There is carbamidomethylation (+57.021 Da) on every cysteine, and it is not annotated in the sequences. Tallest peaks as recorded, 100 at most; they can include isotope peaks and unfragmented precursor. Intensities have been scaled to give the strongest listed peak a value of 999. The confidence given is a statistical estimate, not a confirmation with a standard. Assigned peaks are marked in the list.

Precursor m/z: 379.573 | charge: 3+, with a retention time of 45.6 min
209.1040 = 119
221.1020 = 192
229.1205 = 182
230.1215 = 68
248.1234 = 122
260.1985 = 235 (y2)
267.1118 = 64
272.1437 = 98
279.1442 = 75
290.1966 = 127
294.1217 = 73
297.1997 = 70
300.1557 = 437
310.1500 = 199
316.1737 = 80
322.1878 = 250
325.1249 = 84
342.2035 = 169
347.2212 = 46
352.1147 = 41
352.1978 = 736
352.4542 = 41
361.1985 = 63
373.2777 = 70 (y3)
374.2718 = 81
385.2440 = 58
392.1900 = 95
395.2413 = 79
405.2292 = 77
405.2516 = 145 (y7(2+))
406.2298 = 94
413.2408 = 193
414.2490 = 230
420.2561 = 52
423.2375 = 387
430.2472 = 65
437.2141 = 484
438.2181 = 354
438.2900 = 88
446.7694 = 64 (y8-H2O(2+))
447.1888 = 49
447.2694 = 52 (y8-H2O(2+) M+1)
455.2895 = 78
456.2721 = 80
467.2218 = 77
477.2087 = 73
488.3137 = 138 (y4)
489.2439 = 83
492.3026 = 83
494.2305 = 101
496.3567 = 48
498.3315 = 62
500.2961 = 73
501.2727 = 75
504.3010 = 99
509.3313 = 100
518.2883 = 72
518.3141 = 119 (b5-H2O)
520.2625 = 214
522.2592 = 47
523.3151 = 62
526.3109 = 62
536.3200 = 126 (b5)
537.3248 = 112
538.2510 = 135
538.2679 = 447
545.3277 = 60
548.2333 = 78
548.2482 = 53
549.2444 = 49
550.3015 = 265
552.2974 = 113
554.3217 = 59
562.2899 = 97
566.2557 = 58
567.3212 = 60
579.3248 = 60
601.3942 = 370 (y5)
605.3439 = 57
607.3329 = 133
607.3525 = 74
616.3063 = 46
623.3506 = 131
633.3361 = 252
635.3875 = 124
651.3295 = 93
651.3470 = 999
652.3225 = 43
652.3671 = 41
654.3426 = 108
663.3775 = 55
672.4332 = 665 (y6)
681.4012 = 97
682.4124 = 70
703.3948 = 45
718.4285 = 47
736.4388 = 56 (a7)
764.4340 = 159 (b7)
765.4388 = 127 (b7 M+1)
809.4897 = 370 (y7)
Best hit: ILTHAIDLIK (prob. 99%)
Molecular formula: C53H93N13O14
Calculated mass: 1135.6965 Da
Matched intensity: 19%
Bonds covered: 6 of 9
Precursor neutral mass: 1135.697 Da
Residues whose order the peaks leave open: I1-T3, I9-K10

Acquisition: The sample derives from Adineta vaga. Sample details: material: whole animal soluble protein extract. Proteolysis was carried out with trypsin. Spectra were acquired on timsTOF Pro.